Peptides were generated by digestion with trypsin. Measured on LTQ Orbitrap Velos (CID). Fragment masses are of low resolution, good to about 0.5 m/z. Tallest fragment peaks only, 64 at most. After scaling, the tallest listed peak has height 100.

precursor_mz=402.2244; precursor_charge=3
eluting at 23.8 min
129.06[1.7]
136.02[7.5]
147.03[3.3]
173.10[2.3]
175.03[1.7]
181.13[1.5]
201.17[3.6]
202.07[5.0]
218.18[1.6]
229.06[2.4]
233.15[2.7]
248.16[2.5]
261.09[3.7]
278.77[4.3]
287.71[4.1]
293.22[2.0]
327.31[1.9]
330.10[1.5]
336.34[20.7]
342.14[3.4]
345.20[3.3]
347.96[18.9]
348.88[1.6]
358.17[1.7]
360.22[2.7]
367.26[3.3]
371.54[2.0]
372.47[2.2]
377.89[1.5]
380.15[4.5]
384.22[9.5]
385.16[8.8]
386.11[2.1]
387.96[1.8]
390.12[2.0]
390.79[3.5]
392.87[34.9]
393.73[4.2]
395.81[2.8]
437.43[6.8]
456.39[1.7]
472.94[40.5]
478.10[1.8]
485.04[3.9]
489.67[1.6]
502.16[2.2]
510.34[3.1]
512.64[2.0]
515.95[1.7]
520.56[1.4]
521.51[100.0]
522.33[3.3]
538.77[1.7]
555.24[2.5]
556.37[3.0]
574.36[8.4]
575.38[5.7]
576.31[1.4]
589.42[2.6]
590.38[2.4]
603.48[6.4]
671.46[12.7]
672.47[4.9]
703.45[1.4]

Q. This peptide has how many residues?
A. A total of 11 residues.

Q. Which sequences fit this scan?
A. YPAGLKEEVAK, probability 0.98

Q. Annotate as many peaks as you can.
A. 147.03 y1 | 233.15 a2 | 261.09 b2 | 347.96 y10(3+) | 437.43 y8(2+) | 472.94 y9(2+) | 502.16 b5 | 521.51 y10(2+)

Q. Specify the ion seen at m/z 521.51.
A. Ion: y10(2+). m/z: 521.51. Corresponds to the last 10 residues (PAGLKEEVAK), charge 2+.

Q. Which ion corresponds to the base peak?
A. m/z 521.51 is assigned as y10(2+), that is, the last 10 residues (PAGLKEEVAK), charge 2+.

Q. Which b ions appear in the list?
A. b2 and b5.